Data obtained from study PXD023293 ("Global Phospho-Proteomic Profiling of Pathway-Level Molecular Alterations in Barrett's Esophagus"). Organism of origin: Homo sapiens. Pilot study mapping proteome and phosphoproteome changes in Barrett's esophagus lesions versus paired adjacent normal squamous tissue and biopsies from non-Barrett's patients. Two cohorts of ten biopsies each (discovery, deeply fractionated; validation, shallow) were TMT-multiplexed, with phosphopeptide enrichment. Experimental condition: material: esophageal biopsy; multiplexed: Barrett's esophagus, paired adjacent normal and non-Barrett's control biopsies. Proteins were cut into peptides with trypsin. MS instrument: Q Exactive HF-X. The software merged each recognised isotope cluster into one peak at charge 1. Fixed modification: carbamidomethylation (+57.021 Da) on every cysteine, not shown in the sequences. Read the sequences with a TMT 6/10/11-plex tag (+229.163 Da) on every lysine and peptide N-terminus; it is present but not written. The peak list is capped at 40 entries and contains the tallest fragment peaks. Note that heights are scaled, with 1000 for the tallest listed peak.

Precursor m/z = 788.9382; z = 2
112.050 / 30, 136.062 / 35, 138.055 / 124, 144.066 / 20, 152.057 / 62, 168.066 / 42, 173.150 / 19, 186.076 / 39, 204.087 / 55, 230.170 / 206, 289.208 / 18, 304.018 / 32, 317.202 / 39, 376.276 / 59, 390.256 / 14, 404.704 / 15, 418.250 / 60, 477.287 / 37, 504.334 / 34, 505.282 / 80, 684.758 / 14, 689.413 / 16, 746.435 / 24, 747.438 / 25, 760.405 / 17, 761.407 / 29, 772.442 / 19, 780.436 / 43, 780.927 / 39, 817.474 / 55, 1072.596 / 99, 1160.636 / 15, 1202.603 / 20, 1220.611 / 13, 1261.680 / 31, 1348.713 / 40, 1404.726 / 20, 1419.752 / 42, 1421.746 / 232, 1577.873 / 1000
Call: STSPSAAGGQQK [99%]
Modifications: only the fixed ones | Formula: C60[13C]8H115N17[15N]2O23 | Monoisotopic mass: 1575.8622 Da | Precursor error: -0.2 ppm | Intensity explained: 27% | Protein match: Zinc finger protein 800 (ZNF800, Q2TB10) | Taxon: Homo sapiens
Identified fragments:
  230.170 cleaved tag
  1072.596 y9
  505.282 b3
  418.250 b2
  376.276 y1
  817.474 y6
  317.202 b1
  477.287 a3
  504.334 y2
  746.435 y5
  289.208 a1
  760.405 b6
  689.413 y4
  390.256 a2